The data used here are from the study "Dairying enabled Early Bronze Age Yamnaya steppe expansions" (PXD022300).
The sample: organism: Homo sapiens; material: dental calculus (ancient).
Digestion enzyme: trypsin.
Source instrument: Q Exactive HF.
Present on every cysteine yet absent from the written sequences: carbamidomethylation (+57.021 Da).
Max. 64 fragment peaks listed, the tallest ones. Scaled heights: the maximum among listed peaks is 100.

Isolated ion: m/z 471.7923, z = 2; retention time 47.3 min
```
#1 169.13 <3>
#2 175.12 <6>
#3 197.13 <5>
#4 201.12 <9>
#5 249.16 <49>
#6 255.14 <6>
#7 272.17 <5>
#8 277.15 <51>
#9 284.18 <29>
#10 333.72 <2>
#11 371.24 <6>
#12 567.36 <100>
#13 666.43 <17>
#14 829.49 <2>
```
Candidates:
#1 LYVPVVPR - very high, 99%
Modified residues: none
Formula: C46H75N11O10
Calculated monoisotopic mass: 941.5698 Da
Intensity explained: 97%
Fragment ions: y1+ 175.12, y2+ 272.17, y3+ 371.24, y5+ 567.36, y5++ 284.18, y6+ 666.43, y6++ 333.72, y7+ 829.49, b2+ 277.15, y2-NH3+ 255.14, a2+ 249.16, VP-CO internal 169.13, VP internal 197.13